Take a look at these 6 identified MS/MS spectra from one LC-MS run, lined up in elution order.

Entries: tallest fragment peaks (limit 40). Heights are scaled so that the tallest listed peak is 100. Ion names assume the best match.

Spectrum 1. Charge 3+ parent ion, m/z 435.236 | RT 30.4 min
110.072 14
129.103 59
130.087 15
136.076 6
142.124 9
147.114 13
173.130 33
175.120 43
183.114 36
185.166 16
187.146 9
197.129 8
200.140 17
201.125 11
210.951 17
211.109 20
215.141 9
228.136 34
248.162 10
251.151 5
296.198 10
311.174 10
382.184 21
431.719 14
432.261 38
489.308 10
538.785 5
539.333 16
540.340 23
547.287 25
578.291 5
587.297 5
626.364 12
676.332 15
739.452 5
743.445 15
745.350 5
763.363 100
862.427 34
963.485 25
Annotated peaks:
y1 175.120
y3 432.261
y4 547.287
y5 676.332
y6 763.363
y6++ 382.184
y7 862.427
y7++ 431.719
y8 963.485
y9++ 538.785
b2 228.136
y6-H2O 745.350
y10-NH3++ 587.297
b2-NH3 211.109
a2 200.140
internal-TV-CO 173.130
internal-TV-H2O 183.114
internal-LT-CO 187.146
internal-LT-H2O 197.129
internal-TV 201.125
internal-LT 215.141
Peptide call: LNLTVSEDKER
Estimated confidence: near certain, 99%

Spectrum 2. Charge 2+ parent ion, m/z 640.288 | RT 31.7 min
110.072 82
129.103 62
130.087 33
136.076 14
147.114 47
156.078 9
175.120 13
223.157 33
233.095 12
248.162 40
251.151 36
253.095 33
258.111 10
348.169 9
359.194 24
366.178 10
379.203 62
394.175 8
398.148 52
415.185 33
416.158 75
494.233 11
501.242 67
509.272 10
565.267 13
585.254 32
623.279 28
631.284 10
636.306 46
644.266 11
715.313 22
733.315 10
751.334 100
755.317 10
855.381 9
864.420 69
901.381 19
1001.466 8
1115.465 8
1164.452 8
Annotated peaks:
y1 147.114
y2 248.162
y3 379.203
y4 494.233
y5 565.267
y6 636.306
y7 751.334
y8 864.420
y9 1001.466
y9++ 501.242
b3 416.158
b5 644.266
b6 715.313
b8 901.381
y1-H2O 129.103
y1-NH3 130.087
y7-H2O 733.315
b3-H2O 398.148
b10-H2O 1115.465
parent-H2O++ 631.284
internal-HL-CO 223.157
internal-MT 233.095
internal-HL 251.151
internal-DH 253.095
internal-DAA 258.111
internal-DHL 366.178
imm. H 110.072
imm. Y 136.076
Peptide call: YDHLDAADMTK
Estimated confidence: near certain, 99%

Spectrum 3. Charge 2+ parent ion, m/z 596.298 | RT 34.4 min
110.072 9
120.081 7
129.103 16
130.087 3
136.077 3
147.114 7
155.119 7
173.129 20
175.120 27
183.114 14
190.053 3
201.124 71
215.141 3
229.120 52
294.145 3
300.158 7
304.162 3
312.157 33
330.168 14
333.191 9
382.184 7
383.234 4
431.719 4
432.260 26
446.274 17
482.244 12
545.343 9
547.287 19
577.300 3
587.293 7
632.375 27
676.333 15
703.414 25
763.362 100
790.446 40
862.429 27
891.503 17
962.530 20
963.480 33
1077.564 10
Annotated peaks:
y1 175.120
y2 304.162
y3 432.260
y4 547.287
y5 676.333
y6 763.362
y6++ 382.184
y7 862.429
y7++ 431.719
y8 963.480
y8++ 482.244
b2 229.120
b3 330.168
b3-H2O 312.157
a2 201.124
parent-H2O++ 587.293
internal-LT 215.141
Peptide call: N[+0.9840]LTVSEDKER
Estimated confidence: near certain, 99%

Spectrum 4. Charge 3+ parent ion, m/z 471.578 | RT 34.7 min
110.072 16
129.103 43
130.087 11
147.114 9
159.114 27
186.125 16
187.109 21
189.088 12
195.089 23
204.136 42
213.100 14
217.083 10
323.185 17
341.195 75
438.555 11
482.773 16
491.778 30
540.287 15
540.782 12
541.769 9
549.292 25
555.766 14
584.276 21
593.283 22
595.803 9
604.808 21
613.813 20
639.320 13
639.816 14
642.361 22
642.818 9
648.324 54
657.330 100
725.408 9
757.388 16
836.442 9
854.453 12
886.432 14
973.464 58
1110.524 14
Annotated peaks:
y1 147.114
y2 204.136
y3 341.195
y6 725.408
y7 854.453
y8++ 491.778
y9++ 549.292
y10++ 613.813
y11++ 657.330
y11+++ 438.555
b2 187.109
y1-H2O 129.103
y1-NH3 130.087
y2-H2O 186.125
y3-H2O 323.185
y7-H2O 836.442
y8-H2O++ 482.773
y9-H2O++ 540.287
y9-NH3++ 540.782
y10-H2O++ 604.808
y11-H2O++ 648.324
a2 159.114
internal-SE-CO 189.088
internal-HG 195.089
internal-SE 217.083
imm. H 110.072
Peptide call: VSEDKERLDHGK
Estimated confidence: near certain, 99%

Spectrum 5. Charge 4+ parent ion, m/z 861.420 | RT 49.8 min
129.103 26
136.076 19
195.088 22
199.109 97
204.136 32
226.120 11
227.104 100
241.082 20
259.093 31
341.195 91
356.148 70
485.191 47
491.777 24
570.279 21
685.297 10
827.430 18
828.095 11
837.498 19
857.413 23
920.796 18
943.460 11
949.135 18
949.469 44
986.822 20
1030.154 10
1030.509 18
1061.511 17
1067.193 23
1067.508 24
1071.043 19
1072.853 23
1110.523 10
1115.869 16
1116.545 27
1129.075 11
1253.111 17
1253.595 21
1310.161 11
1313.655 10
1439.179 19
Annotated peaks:
y2 204.136
y3 341.195
y8++ 491.777
y11 1313.655
y21+++ 827.430
y24+++ 949.135
y25+++ 986.822
y27+++ 1072.853
y28+++ 1115.869
b2 227.104
b3 356.148
b4 485.191
b6 685.297
y1-H2O 129.103
a2 199.109
internal-HG 195.088
internal-EE-H2O 241.082
internal-EE 259.093
imm. Y 136.076
y24+++ isotope 949.469
Peptide call: PEEELSYDYSGRYLNLTVSEDKERLDHGK
Estimated confidence: very likely, 90%

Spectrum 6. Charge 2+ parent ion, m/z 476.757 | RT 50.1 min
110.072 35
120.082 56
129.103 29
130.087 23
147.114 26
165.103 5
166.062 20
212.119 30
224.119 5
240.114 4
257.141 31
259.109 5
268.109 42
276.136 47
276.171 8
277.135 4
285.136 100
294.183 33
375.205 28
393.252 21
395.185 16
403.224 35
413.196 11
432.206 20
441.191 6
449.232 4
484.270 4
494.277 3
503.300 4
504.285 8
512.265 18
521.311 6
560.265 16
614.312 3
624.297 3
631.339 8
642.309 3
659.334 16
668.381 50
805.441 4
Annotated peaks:
y1 147.114
y2 294.183
y3 393.252
y4 521.311
y5 668.381
y6 805.441
y6++ 403.224
b2 285.136
b3 432.206
b4 560.265
b5 659.334
y1-H2O 129.103
y1-NH3 130.087
y2-H2O 276.171
y4-H2O 503.300
y4-NH3 504.285
b5-NH3 642.309
a2 257.141
a5 631.339
internal-FQ 276.136
internal-FQV 375.205
internal-HFQ 413.196
internal-HFQV 512.265
imm. H 110.072
imm. F 120.082
Peptide call: FHFQVFK
Estimated confidence: near certain, 99%

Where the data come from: Taxonomy: Homo sapiens. For these spectra the fragmentation method was HCD.